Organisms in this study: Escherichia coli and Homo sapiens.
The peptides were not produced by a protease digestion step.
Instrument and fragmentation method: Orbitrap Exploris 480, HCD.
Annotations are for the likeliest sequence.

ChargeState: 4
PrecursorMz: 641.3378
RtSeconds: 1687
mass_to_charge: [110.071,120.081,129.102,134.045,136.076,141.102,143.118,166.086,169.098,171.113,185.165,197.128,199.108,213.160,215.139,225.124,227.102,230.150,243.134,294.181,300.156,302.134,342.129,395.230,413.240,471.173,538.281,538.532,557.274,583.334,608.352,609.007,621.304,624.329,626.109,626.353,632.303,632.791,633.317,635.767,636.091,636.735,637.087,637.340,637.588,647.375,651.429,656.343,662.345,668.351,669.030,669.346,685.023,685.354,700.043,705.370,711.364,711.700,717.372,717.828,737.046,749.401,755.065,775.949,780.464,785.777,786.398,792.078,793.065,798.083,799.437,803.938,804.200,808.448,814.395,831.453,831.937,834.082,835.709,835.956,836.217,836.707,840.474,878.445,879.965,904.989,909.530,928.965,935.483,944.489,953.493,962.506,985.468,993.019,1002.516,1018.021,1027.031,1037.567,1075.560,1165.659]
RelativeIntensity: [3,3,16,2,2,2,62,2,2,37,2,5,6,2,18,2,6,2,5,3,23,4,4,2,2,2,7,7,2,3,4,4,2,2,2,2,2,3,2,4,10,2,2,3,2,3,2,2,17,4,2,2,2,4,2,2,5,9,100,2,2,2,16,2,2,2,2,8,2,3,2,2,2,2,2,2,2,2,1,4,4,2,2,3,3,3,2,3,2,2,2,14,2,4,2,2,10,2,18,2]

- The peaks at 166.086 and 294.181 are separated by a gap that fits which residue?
  The step is 128.095; lysine (K) has residue mass 128.095 and matches it.

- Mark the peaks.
  imm(F) = 120.08, a2 = 143.12, y1 = 166.09, b2 = 171.11, int. PE-CO = 199.11, int. LE-CO = 215.14, int. LE-H2O = 225.12, int. PE = 227.10, int. KT = 230.15, int. LE = 243.13, y2 = 294.18, b3 = 300.16, int. PED = 342.13, y3 = 395.23, b4 = 413.24, int. PEDE = 471.17, y9++ = 583.33, prec-NH3++++ = 637.09, prec-NH3++++ isotope = 637.34, prec-NH3++++ 2nd isotope = 637.59, y10++ = 647.38, y5 = 651.43, y16+++ = 685.02, y16+++ isotope = 685.35, y17+++ = 717.37, y18+++ = 755.07, y12++ = 775.95, y6 = 780.46, y19+++ = 798.08, y13-H2O++ = 831.45, y13++ = 840.47, y14++ = 904.99, y15-H2O++ = 953.49, y15++ = 962.51, y16-H2O++ = 1018.02, y16++ = 1027.03, y8 = 1037.57, y17++ = 1075.56, y9 = 1165.66

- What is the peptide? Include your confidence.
  #1 GLELPEDEEEKKKQEEKKTKF, 0.99

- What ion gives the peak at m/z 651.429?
  At m/z 651.429 the ion is y5, which denotes the last 5 residues (KKTKF), charge 1+.

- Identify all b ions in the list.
  b2, b3 and b4.